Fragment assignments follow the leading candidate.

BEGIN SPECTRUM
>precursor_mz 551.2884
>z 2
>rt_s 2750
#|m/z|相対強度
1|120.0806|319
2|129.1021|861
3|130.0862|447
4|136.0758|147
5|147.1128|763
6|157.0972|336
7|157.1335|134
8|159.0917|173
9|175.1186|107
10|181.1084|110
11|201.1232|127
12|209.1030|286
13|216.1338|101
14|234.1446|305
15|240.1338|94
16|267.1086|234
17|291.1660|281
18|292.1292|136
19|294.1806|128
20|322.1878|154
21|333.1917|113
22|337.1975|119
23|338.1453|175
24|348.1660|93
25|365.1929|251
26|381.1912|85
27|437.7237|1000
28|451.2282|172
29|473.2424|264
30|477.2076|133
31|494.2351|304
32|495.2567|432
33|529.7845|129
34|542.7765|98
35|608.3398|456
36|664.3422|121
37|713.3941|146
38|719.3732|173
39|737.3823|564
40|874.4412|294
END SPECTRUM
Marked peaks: {"imm(F)": 120.0806, "a_1": 129.1021, "y_1-NH3": 130.0862, "y_1": 147.1128, "b_1": 157.0972, "AH-CO internal": 181.1084, "AH internal": 209.1030, "y_2-H2O": 216.1338, "y_2": 234.1446, "HE internal": 267.1086, "y_3": 291.1660, "FGS internal": 292.1292, "a_3": 337.1975, "AHE internal": 338.1453, "b_3": 365.1929, "y_8++": 437.7237, "AHEI internal": 451.2282, "y_9++": 473.2424, "b_4": 494.2351, "y_5": 495.2567, "precursor-NH3++": 542.7765, "y_6": 608.3398, "b_6": 664.3422, "y_7-H2O": 719.3732, "y_7": 737.3823, "y_8": 874.4412}
Assignment: [Carbamyl]-LAHEIGFGSK - confident
Monoisotopic mass: 1100.5615 Da | Matched intensity: 83% | Bond coverage: 9 of 9 | From protein: Parkinson disease protein 7 (PARK7, Q99497) | Protein positions: 113-122 | Taxon: Homo sapiens | Neutral mass: 1100.562 Da | Residues the ladder does not order: none

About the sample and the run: Origin (species): Homo sapiens. Recorded for this sample: clinical group: histologically normal; time: adult; material: monocytes; extract: basic reversed-phase peptide fractionation; method: basic reversed-phase fractionation, LTQ Orbitrap Elite; fraction: 12. Fragmentation was carried out by HCD.